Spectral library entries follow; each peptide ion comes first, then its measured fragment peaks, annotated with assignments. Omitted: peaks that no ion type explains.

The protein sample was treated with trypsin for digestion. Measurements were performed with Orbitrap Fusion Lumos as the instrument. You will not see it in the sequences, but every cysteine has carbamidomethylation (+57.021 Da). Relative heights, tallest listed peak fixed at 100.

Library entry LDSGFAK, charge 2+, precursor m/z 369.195
120.0806 <100> [imm. F]
129.1022 <14> [y1-H2O]
130.0861 <8> [y1-NH3]
147.1124 <13> [y1]
200.1388 <5> [y2-H2O]
201.1230 <4> [a2]
218.1495 <30> [y2]
292.1303 <6> [internal SGF]
365.2180 <2> [y3]
373.1727 <4> [b4]
422.2388 <2> [y4]
509.2692 <12> [y5]
606.2925 <2> [y6-H2O]
624.2971 <10> [y6]
Posterior probability: 0.99

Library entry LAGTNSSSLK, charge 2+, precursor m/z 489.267
129.1019 <13> [y1-H2O]
130.0859 <3> [y1-NH3]
147.1120 <11> [y1]
157.1331 <45> [a2]
185.1282 <28> [b2]
230.1123 <3> [internal AGT]
242.1512 <4> [b3]
260.1951 <4> [y2]
288.1567 <5> [internal SSL]
347.2274 <4> [y3]
388.1991 <6> [y8-H2O++]
434.2588 <4> [y4]
521.2934 <8> [y5]
635.3313 <11> [y6]
736.3800 <5> [y7]
775.3941 <10> [y8-H2O]
793.4028 <100> [y8]
846.4260 <9> [y9-H2O]
864.4394 <67> [y9]
Posterior probability: 0.99

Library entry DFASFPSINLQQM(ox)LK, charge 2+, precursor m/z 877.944
101.0703 <4> [imm. Q]
120.0806 <35> [imm. F]
129.1017 <5> [y1-H2O]
147.1131 <7> [y1]
159.0758 <4> [internal AS]
167.0804 <4> [internal PS-H2O]
185.0917 <9> [internal PS]
228.1335 <4> [internal IN]
235.1074 <95> [a2]
263.1024 <100> [b2]
280.1653 <5> [internal PSI-H2O]
298.1745 <6> [internal PSI]
306.1442 <5> [a3]
316.1299 <8> [b3-H2O]
334.1392 <39> [b3]
403.1606 <62> [b4-H2O]
407.2323 <5> [y3]
412.2173 <11> [internal PSIN]
421.1705 <9> [b4]
471.2922 <7> [y4-CH4SO]
517.2815 <5> [y4-H2O]
525.3011 <8> [internal PSINL]
535.2896 <8> [y4]
653.3638 <5> [internal PSINLQ]
663.3479 <11> [y5]
712.4290 <9> [y6-CH4SO]
776.4294 <8> [y6]
890.4773 <20> [y7]
1003.5582 <7> [y8]
1026.5873 <7> [y9-CH4SO]
1090.5939 <9> [y9]
1123.6464 <90> [y10-CH4SO]
1187.6425 <96> [y10]
Posterior probability: 0.99

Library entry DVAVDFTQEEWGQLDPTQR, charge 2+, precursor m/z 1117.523
120.0801 <2> [imm. F]
143.1169 <3> [internal VA-CO]
171.1122 <4> [internal VA]
175.1184 <6> [y1]
187.1076 <14> [a2]
215.1022 <21> [b2]
230.1141 <2> [internal TQ]
235.1070 <2> [internal DF-CO]
258.1092 <1> [internal QE]
263.1017 <1> [internal DF]
286.1393 <33> [b3]
303.1772 <3> [y2]
346.1394 <2> [internal DFT-H2O]
357.2133 <1> [a4]
359.1551 <2> [internal TQE]
364.1499 <2> [internal DFT]
385.2084 <3> [b4]
404.2270 <1> [y3]
483.2707 <2> [y4-H2O]
484.2532 <7> [y4-NH3]
488.1988 <2> [internal TQEE]
500.2368 <2> [b5]
501.2773 <100> [y4]
599.2842 <2> [y5-NH3]
616.3030 <8> [y5]
647.3047 <2> [b6]
729.3862 <4> [y6]
857.4502 <2> [y7]
914.4708 <19> [y8]
1100.5511 <16> [y9]
1229.5726 <11> [y10]
1358.6233 <3> [y11]
1486.6862 <4> [y12]
1587.7373 <3> [y13]
1734.7755 <2> [y14]
1849.8545 <1> [y15]
Posterior probability: 0.99